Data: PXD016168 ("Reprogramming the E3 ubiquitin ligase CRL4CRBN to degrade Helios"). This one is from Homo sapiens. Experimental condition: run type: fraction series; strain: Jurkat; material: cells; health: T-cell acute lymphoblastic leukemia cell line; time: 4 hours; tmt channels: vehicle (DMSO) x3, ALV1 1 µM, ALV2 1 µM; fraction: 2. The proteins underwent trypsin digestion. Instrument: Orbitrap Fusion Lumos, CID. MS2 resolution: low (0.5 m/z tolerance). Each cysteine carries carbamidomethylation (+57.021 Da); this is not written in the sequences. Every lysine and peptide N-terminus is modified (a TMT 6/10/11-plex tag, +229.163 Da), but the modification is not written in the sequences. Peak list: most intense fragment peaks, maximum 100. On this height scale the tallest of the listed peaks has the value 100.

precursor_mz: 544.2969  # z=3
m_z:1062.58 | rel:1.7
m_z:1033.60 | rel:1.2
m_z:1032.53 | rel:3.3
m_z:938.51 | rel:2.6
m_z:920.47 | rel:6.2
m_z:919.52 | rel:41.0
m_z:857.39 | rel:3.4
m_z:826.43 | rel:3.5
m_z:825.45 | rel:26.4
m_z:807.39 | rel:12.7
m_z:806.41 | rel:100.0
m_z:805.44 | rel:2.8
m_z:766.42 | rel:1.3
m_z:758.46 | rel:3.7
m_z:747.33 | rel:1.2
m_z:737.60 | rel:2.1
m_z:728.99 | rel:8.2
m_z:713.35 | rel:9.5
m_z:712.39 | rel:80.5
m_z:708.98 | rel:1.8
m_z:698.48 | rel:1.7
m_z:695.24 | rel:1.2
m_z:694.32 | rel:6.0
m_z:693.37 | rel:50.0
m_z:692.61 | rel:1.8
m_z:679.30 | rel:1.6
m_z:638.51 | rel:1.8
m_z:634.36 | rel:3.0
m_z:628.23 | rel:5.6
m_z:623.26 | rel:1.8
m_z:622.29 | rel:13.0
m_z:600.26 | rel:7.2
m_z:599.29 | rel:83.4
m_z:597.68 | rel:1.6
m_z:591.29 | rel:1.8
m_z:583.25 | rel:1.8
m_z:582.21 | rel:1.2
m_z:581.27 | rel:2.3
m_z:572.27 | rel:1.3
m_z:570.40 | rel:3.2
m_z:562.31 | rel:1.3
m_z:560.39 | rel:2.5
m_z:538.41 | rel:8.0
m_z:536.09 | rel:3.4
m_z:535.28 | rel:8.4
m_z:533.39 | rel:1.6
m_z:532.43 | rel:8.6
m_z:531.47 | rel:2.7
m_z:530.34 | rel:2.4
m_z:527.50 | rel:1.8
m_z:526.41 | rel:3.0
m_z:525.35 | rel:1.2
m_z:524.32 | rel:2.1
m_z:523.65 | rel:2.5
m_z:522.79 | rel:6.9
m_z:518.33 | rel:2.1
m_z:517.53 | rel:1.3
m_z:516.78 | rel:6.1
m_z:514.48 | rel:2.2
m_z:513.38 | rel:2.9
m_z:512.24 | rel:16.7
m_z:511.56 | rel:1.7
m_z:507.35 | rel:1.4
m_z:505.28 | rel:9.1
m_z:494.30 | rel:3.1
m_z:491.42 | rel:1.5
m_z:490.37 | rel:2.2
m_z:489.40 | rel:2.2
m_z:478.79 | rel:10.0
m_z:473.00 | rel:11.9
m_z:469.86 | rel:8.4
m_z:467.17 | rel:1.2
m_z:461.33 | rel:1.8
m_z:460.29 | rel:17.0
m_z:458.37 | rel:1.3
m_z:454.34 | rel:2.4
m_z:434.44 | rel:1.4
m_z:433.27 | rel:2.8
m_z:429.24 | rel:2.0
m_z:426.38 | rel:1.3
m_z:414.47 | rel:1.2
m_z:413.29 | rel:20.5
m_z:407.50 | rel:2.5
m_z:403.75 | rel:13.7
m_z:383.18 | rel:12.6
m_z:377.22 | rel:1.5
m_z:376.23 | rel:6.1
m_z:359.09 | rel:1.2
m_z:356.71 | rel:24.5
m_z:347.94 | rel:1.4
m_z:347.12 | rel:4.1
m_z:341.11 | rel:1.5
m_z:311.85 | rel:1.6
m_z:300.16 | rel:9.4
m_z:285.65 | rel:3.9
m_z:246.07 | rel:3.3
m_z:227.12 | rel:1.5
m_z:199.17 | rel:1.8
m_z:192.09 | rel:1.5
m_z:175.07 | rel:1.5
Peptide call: YNDALIISEHAR
Probability correct: 99%
Formula: C69[13C]4H116N19[15N]O22; Theoretical neutral mass: 1629.8678 Da; Error: +0.7 ppm; Bond coverage: 9 of 11; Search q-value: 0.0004; Source protein: Antiviral innate immune response receptor RIG-I (RIGI, O95786); Position in protein: 548-559; Protein's organism: Homo sapiens; Neutral mass: 1629.869 Da; Order taken from the database: Y1-D3
Matched peaks: y_2 at 246.07, y_5++ at 300.16, y_6++ at 356.71, y_3 at 383.18, b_5++ at 403.75, y_7++ at 413.29, b_6++ at 460.29, y_8++ at 469.86, y_4-H2O at 494.30, y_9++ at 505.28, y_4 at 512.24, y_4 isotope at 513.38, b_7++ at 516.78, parent-H2O+++ at 538.41, b_8++ at 560.39, y_5-H2O at 581.27, y_5-H2O isotope at 582.21, y_5 at 599.29, y_5 isotope at 600.26, b_3 at 622.29, b_3 isotope at 623.26, b_4 or b_10++ at 693.37, y_6 at 712.39, y_6 isotope at 713.35, b_11++ at 728.99, b_5 at 806.41, b_5 isotope at 807.39, y_7 at 825.45, y_7 isotope at 826.43, b_6 at 919.52, b_6 isotope at 920.47, y_8 at 938.51, b_7 at 1032.53, b_7 isotope at 1033.60